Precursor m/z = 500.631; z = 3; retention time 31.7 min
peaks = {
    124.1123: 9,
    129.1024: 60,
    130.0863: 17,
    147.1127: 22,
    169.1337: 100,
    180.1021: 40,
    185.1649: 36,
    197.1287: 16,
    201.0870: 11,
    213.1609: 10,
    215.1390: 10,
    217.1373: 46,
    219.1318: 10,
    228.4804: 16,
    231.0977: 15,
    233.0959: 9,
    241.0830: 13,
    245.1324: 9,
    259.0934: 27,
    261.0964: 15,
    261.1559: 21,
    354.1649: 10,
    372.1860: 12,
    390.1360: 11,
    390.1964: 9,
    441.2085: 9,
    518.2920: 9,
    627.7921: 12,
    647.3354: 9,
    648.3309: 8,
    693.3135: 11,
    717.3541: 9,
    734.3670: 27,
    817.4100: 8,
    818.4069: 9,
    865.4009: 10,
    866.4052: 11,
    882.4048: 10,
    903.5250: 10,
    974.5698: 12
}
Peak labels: y(1)-H2O = 129.1024 | y(1)-NH3 = 130.0863 | y(1) = 147.1127 | a(2) = 185.1649 | b(2) = 213.1609 | y(8) = 903.5250 | y(9) = 974.5698
Rank 1: LVEALAAATEKQKK
Assignment confidence: fairly confident, 90%
Also possible: n/a
Molecular formula: C66H118N18O21
Monoisotopic mass: 1498.8719 Da
Share of listed intensity explained: 23%
Protein: Tudor-interacting repair regulator protein (NUDT16L1, Q9BRJ7)
Location: 188-201
Taxon: Homo sapiens
Observed mass: 1498.871 Da
Likely co-fragmented peptide: LMEEIM(ox)SEKENK [z=3] - b(2) = 245.1324 | y(2) = 261.1559 | y(3) = 390.1964 | y(4) = 518.2920 | y(5) = 647.3354 | y(6) = 734.3670

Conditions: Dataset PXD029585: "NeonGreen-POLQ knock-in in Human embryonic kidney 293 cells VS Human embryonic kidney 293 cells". The sample comes from Homo sapiens. Pull-down of endogenously NeonGreen-tagged DNA polymerase theta (Polθ) from nuclear extracts of HEK-293T knock-in cells to identify its binding partners, compared with the same beads incubated in extracts of untagged parental HEK cells. The study addresses how Polθ repairs DNA double-strand breaks in mitosis and interacts with homologous recombination proteins; three independent experiments were analysed. Conditions of this sample: strain: HEK-293T; material: nuclear extract; extract: mNeonGreen-Trap immunoprecipitation. Peptides were produced with trypsin as the protease. MS/MS on Orbitrap Exploris 480, fragmentation by HCD.